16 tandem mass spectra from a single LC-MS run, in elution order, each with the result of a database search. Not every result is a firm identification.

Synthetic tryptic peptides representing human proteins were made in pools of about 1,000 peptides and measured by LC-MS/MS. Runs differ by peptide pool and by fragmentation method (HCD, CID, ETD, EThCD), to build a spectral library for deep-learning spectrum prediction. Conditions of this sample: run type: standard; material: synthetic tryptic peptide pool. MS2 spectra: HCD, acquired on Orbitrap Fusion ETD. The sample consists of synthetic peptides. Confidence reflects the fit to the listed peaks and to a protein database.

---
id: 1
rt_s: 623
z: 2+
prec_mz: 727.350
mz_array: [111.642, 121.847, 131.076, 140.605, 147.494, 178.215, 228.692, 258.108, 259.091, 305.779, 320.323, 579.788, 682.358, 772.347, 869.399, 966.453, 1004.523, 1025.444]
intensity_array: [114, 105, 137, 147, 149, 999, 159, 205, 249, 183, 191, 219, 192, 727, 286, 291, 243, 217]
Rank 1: KQGSSPPPPQSSQE
P(correct): 90%
Molecular formula: C60H96N18O24 | Calculated mass: 1452.6845 Da | Matched intensity: 46% | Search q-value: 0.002 | Order taken from the database: K1-S5, P8-Q10, S11-E14
Peak assignments:
772.347,y7
966.453,y9
869.399,y8
259.091,y2-NH3
1004.523,b10
258.108,y2-H2O
682.358,b7

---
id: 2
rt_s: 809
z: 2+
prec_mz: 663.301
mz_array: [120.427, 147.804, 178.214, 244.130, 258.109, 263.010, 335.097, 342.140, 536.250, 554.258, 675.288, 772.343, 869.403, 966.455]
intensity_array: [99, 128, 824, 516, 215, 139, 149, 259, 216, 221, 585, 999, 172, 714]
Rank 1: QGSSPPPPQSSQE
P(correct): 90%
Molecular formula: C54H84N16O23 | Calculated mass: 1324.5895 Da | Matched intensity: 65% | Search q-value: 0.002 | Order taken from the database: Q1-S4, P8-E13
Peak assignments:
772.343,y7
966.455,y9
675.288,y6
342.140,b4-H2O
554.258,b6
536.250,b6-H2O
258.109,y2-H2O
869.403,y8

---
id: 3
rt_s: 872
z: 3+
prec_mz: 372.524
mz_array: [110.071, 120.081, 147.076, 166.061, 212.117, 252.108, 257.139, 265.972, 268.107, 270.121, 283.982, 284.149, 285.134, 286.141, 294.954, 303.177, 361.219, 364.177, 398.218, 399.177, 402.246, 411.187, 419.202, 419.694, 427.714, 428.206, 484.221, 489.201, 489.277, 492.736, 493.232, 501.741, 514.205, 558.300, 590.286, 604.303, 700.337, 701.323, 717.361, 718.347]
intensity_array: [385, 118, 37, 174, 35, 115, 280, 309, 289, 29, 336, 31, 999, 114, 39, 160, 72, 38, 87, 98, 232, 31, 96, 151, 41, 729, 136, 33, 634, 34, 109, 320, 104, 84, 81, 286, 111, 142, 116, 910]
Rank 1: IFHNN(+0.98)SVRQ
P(correct): 98%
Molecular formula: C48H74N16O15 | Calculated mass: 1114.5520 Da | Matched intensity: 76% | Order taken from the database: none
Peak assignments:
285.134,internal-FH
718.347,y6
428.206,y7++
489.277,y4
110.071,imm. H
501.741,y8++
604.303,y5
257.139,internal-FH-CO
402.246,y3
303.177,y2
419.694,y7-NH3++
701.323,y6-NH3
120.081,imm. F
252.108,internal-HN
700.337,y6-H2O
493.232,y8-NH3++
514.205,internal-FHNN(+0.98)
399.177,internal-FHN
419.202,y7-H2O++
398.218,b3
147.076,y1
492.736,y8-H2O++

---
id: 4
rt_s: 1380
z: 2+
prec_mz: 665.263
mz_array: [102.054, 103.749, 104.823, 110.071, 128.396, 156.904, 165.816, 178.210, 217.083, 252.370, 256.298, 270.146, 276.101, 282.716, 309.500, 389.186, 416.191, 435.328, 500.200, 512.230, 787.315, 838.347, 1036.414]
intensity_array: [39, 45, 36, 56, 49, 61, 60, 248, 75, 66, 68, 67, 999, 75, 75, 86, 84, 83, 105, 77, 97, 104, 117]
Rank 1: ESGGPDTC(+57.02)HLPC(+57.02)
P(correct): 90%
Molecular formula: C52H80N16O21S2 | Calculated mass: 1328.5125 Da | Matched intensity: 60% | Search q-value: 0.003 | Order taken from the database: E1-S2, P5-D6, T7-H9, P11-C12
Peak assignments:
276.101,y2
1036.414,b10-H2O
500.200,y8++
787.315,y6
389.186,y3
512.230,internal-TC(+57.02)HL
217.083,b2
110.071,imm. H
102.054,a1

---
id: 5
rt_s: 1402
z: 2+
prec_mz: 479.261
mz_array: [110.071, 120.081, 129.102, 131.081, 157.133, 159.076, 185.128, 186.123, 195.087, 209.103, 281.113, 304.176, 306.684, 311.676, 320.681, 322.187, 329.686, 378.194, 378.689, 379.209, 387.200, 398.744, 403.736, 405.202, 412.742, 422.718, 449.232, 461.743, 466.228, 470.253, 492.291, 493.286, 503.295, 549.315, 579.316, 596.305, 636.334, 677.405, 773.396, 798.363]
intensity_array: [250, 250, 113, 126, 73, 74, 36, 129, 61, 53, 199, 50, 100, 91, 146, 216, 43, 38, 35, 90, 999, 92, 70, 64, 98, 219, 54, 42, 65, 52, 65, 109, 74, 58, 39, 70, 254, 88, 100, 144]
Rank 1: AIHGIGKFD
P(correct): 99%
Molecular formula: C44H68N12O12 | Calculated mass: 956.5080 Da | Matched intensity: 67% | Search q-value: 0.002 | Order taken from the database: A1-I2
Peak assignments:
387.200,y7++
636.334,y6
120.081,imm. F
110.071,imm. H
322.187,b3
281.113,y2
186.123,internal-GK
773.396,y7
412.742,b8++
379.209,b4
677.405,b7
157.133,a2
403.736,b8-H2O++
466.228,y4
492.291,b5
195.087,internal-HG
549.315,b6
470.253,parent-H2O++
304.176,b3-H2O
579.316,y5
378.194,y7-H2O++
185.128,b2
378.689,y7-NH3++

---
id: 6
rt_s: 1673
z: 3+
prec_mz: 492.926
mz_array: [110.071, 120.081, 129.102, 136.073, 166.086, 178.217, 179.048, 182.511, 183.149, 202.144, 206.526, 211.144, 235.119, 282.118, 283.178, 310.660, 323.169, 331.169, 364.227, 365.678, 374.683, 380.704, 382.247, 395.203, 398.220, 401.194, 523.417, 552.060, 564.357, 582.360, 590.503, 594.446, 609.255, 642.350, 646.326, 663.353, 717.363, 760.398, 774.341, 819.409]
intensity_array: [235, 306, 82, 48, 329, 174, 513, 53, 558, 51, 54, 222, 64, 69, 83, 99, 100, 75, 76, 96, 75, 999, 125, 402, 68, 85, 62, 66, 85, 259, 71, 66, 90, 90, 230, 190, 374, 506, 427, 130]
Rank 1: SGHLPPGAPGKVSIC(+57.02)
P(correct): 90%
Molecular formula: C64H105N19O19S | Calculated mass: 1475.7555 Da | Matched intensity: 62% | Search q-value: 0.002 | Order taken from the database: S1-H3, P5-G7, G10-I14
Peak assignments:
380.704,y7++
183.149,internal-LP-CO
179.048,y1
760.398,y7
395.203,b4
717.363,b8
582.360,internal-PGKVSI
110.071,imm. H
646.326,b7
211.144,internal-LP
663.353,y6
382.247,internal-PGKV
323.169,y6-H2O++
282.118,b3

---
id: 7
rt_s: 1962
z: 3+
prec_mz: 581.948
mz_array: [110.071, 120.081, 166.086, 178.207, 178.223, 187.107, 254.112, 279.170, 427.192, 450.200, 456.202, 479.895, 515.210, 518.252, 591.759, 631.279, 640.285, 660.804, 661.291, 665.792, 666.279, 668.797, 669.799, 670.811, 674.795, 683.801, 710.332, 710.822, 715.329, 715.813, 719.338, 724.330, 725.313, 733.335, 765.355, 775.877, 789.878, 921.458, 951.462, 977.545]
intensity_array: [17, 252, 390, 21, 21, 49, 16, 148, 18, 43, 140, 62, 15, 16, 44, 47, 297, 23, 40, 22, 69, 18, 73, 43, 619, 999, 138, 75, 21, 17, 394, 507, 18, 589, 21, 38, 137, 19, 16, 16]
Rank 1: PSSENLHRNEDSVLF
P(correct): 99%
Molecular formula: C74H114N22O27 | Calculated mass: 1742.8224 Da | Matched intensity: 75% | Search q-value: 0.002 | Order taken from the database: P1-N5, L6-H7, E10-D11
Peak assignments:
683.801,b12++
674.795,b12-H2O++
733.335,b13++
724.330,b13-H2O++
166.086,y1
640.285,b11++
120.081,imm. F
279.170,y2
789.878,b14++
187.107,internal-SV
631.279,b11-H2O++
765.355,b7
921.458,b8
110.071,imm. H
518.252,b9++
254.112,b3-H2O
515.210,b5

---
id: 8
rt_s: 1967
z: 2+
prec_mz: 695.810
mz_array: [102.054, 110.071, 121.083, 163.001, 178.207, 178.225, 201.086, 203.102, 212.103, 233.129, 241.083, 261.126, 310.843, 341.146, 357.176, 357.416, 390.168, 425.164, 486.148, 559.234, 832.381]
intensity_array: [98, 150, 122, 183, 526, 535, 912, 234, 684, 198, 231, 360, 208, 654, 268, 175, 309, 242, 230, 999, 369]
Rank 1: M(+15.99)LEALGAEPNEEA via the M+1 peak
P(correct): 65%
Peak assignments:
559.234,y5
201.086,y2-H2O
341.146,internal-EPN
261.126,b2
390.168,b3
233.129,a2
102.054,imm. E

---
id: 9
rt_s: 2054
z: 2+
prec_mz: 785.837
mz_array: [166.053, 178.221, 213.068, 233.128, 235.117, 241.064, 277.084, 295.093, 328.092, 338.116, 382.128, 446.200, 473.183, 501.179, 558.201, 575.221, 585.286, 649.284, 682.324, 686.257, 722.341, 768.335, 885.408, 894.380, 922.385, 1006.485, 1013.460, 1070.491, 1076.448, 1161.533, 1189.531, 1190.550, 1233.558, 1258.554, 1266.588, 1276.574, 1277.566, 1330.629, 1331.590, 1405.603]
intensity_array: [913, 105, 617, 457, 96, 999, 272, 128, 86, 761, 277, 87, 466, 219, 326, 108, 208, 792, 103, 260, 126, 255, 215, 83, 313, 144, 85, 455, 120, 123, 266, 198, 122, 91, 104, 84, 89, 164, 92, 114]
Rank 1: C(+39.99)PPYGQVHPGISEM(+15.99)
P(correct): 75%
Peak assignments:
241.064,b2
166.053,y1
649.284,y6
338.116,b3
213.068,a2
473.183,a4
1070.491,y10
558.201,b5
922.385,b8
382.128,y3
277.084,y2-H2O
1189.531,b11
686.257,b6
768.335,y7-H2O
501.179,b4
885.408,y8
585.286,y6-CH4SO
1006.485,y10-CH4SO
295.093,y2
722.341,y7-CH4SO
1233.558,y11
1076.448,b10
1405.603,b13
682.324,internal-PYGQVH
235.117,internal-HP
1258.554,b12-H2O
446.200,internal-PYGQ
1013.460,y9
1276.574,b12

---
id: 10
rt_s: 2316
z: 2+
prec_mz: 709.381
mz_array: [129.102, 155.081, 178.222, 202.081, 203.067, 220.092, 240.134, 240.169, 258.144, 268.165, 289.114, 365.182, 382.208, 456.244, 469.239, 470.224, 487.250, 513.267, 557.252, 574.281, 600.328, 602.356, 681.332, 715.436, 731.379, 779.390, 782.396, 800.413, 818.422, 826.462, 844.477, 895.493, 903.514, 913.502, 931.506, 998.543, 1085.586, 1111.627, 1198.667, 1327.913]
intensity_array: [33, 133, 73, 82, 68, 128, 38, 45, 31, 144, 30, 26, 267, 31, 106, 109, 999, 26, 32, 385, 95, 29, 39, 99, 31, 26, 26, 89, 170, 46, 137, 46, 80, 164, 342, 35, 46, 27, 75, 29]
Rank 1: SEKSVSSIIPGINS
P(correct): 90%
Molecular formula: C60H104N16O23 | Calculated mass: 1416.7460 Da | Matched intensity: 72% | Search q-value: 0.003 | Order taken from the database: S1-I8, P10-G11, N13-S14
Peak assignments:
487.250,y5
931.506,b9
382.208,internal-PGIN
818.422,b8
913.502,b9-H2O
268.165,internal-IPG
155.081,internal-PG
220.092,y2
470.224,y5-NH3
469.239,y5-H2O
600.328,y6
800.413,b8-H2O
202.081,y2-H2O
903.514,a9
1198.667,b12
203.067,y2-NH3
1085.586,b11
240.134,internal-EK-H2O
258.144,internal-EK
513.267,b5-H2O

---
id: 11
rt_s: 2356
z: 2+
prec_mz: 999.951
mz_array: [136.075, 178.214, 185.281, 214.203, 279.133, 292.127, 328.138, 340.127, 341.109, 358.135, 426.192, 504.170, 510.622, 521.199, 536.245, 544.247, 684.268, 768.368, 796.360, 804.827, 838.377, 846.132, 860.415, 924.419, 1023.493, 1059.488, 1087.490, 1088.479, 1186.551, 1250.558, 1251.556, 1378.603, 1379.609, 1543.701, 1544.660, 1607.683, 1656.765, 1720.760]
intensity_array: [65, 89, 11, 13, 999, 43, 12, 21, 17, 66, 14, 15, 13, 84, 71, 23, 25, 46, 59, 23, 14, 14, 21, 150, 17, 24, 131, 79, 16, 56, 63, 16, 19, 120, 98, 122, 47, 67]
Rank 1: RTYDM(+15.99)IQYYQNDIPY
P(correct): 99%
Molecular formula: C90H127N21O29S | Calculated mass: 1997.8829 Da | Matched intensity: 78% | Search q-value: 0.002 | Order taken from the database: R1-D4, M5-I6, N11-D12, P14-Y15
Peak assignments:
279.133,y2
924.419,b7
1087.490,b8
1607.683,b12
521.199,internal-YQND
536.245,b4
1720.760,b13
358.135,internal-QND
136.075,imm. Y
1251.556,b9 M+1
796.360,b6
1250.558,b9
1656.765,b13-CH4SO
768.368,a6
292.127,internal-QY
1059.488,a8
544.247,b8++
1379.609,b10 M+1
1023.493,b8-CH4SO
1186.551,b9-CH4SO
1378.603,b10

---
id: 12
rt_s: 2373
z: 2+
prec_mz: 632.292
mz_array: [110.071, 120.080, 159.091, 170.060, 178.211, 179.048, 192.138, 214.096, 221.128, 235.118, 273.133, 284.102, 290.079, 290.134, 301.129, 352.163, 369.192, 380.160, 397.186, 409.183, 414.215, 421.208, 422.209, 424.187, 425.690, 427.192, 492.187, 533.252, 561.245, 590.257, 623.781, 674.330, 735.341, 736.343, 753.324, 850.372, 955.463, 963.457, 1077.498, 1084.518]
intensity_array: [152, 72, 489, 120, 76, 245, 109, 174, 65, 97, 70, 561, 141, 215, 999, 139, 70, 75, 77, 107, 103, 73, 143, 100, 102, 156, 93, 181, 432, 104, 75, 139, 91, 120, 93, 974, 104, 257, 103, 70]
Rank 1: WNLPYYHPSS
P(correct): 99%
Molecular formula: C61H78N14O16 | Calculated mass: 1262.5720 Da | Matched intensity: 71% | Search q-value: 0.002 | Order taken from the database: P8-S10
Peak assignments:
301.129,b2
850.372,y7
284.102,b2-NH3
159.091,imm. W
561.245,internal-PYYH
963.457,y8
290.134,y3
427.192,y4
110.071,imm. H
674.330,b5
409.183,y4-H2O
590.257,y5
414.215,b3
1077.498,y9
425.690,y7++
424.187,internal-PYY
235.118,internal-HP
753.324,y6
397.186,b3-NH3
623.781,parent-NH3++
273.133,a2

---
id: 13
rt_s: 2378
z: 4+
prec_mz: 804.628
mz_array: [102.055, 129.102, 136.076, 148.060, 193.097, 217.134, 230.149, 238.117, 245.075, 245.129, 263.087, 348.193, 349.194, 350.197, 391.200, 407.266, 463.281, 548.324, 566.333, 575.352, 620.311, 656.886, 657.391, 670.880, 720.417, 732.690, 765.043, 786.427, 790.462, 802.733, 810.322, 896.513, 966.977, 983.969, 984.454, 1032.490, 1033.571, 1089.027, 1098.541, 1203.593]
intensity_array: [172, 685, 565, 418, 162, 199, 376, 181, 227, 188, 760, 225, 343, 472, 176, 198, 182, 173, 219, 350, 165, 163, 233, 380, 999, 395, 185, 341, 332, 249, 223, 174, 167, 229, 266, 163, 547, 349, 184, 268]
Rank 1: KPFPWGDGNHTLFHNPHVNPLPTGYEDE
P(correct): 60%
Peak assignments:
263.087,y2
136.076,imm. Y
148.060,y1
732.690,b19+++
1203.593,b21++
802.733,b21+++
245.075,y2-H2O
348.193,b6-H2O++
810.322,y7
765.043,b20+++
1098.541,b19++
102.055,imm. E
1032.490,b18-H2O++

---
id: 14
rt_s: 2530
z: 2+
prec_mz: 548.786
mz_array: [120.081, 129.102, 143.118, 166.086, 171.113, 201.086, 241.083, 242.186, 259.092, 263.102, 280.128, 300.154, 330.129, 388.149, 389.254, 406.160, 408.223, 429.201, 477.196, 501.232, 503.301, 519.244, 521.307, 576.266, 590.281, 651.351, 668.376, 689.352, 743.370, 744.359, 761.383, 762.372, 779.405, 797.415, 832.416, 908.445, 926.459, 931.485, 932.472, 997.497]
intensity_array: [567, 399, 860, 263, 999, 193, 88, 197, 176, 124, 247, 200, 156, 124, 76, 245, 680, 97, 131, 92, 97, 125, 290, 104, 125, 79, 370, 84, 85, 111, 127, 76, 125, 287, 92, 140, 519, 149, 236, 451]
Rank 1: VAEEFLKNF
P(correct): 99%
Molecular formula: C52H77N11O15 | Calculated mass: 1095.5601 Da | Matched intensity: 85% | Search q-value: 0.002 | Order taken from the database: none
Peak assignments:
171.113,b2
143.118,a2
408.223,y3
120.081,imm. F
926.459,y7
997.497,y8
668.376,y5
521.307,y4
797.415,y6
166.086,y1
280.128,y2
406.160,internal-EEF
300.154,b3
242.186,internal-LK
201.086,internal-AE
259.092,internal-EE
330.129,internal-AEE
931.485,b8
908.445,y7-H2O
477.196,internal-AEEF
519.244,internal-EEFL
779.405,y6-H2O
263.102,y2-NH3
388.149,internal-EEF-H2O
576.266,b5
429.201,b4
241.083,internal-EE-H2O
689.352,b6
651.351,y5-NH3
389.254,internal-FLK

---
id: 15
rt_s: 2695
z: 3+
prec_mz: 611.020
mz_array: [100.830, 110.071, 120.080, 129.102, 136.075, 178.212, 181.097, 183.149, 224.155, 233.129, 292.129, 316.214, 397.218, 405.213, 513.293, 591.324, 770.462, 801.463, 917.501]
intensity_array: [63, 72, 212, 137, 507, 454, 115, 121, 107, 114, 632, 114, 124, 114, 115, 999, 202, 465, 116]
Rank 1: YQLLAEKALPLPPHLQ
P(correct): 90%
Molecular formula: C87H139N21O22 | Calculated mass: 1830.0404 Da | Matched intensity: 68% | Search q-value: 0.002 | Order taken from the database: Y1-Q2, L4-A8, P10-L11, H14-Q16
Peak assignments:
591.324,y5
292.129,b2
136.075,imm. Y
801.463,y7
770.462,y14++
397.218,y3
917.501,b8
405.213,b3
110.071,imm. H

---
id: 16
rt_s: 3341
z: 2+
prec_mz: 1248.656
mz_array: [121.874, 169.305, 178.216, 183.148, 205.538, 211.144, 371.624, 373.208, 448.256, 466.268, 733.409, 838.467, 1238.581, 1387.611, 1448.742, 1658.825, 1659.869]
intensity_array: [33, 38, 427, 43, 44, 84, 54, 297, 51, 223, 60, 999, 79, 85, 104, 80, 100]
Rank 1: HLIASSC(+57.02)PGLSDPLPLPPGTLPLGS
P(correct): 60%
Peak assignments:
838.467,y9
373.208,y4
466.268,internal-PPGTL
211.144,internal-PL
1238.581,b12
183.148,internal-PL-CO